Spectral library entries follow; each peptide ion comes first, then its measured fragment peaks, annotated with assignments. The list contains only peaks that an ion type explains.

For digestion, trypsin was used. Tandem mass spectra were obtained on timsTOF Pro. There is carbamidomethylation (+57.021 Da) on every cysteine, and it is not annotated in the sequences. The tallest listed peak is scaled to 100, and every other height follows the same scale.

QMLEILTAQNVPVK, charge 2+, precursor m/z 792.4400
[343.231,24] y3
[355.177,10] b3-H2O
[356.169,20] b3-NH3
[484.220,8] b4-H2O
[502.231,21] b4
[587.320,8] a5
[597.336,9] y11-H2O²⁺
[615.311,33] b5
[684.399,38] y6
[755.434,48] y7
[783.937,15] precursor-NH3²⁺
[856.489,69] y8
[969.564,100] y9
[1082.654,52] y10
[1211.704,21] y11
[1324.792,18] y12
[1420.733,9] b13-NH3
Probability correct: 99%

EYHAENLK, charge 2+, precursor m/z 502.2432
[265.112,10] a2
[356.190,56] y6²⁺
[412.163,49] b3-H2O
[430.175,23] b3
[452.188,18] HAEN internal
[483.191,22] b4-H2O
[485.270,11] y4-H2O
[493.737,20] precursor-NH3²⁺
[574.319,83] y5
[612.234,39] b5-H2O
[630.245,37] b5
[711.367,100] y6
[716.292,10] a6
[726.276,49] b6-H2O
[744.289,59] b6
[839.371,23] b7-H2O
Probability correct: 98%